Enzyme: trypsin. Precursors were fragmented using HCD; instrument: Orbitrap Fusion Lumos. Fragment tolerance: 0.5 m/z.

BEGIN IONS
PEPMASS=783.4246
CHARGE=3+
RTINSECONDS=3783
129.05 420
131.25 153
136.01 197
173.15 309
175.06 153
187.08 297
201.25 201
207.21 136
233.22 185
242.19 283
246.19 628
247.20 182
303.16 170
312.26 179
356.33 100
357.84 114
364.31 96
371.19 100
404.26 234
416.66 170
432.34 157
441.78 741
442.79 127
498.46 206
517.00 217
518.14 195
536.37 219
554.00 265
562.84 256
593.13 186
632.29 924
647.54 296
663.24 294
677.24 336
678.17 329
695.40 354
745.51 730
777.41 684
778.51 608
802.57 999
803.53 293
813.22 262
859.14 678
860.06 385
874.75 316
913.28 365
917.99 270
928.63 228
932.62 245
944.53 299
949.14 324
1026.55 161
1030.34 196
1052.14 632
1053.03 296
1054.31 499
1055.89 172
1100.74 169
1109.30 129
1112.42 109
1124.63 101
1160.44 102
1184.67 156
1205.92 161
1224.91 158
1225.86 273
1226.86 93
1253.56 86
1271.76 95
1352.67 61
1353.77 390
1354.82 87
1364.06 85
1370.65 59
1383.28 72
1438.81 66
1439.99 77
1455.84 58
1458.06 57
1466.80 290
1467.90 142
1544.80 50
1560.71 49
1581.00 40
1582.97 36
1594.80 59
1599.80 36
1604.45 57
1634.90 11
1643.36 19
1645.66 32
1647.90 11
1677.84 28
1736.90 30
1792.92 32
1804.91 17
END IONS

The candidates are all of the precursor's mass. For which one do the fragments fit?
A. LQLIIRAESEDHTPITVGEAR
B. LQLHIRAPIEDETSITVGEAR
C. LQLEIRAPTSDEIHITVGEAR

C, namely LQLEIRAPTSDEIHITVGEAR.

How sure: very high
Fragment assignments: 175.06 is y_1 | 242.19 is b_2 | 246.19 is y_2 | 432.34 is y_4 | 441.78 is y_8^2 | 498.46 is y_9^2 | 554.00 is y_10-H2O^2 | 562.84 is y_10^2 | 632.29 is y_6 | 677.24 is b_12^2 | 745.51 is y_7 | 777.41 is p-H2O^3 | 802.57 is b_14^2 | 859.14 is b_15^2 | 1052.14 is b_19^2 | 1054.31 is y_19^2 | 1109.30 is y_20-H2O^2 | 1124.63 is y_10 | 1353.77 is b_12 | 1354.82 is b_12 iso1 | 1466.80 is b_13 | 1467.90 is b_13 iso1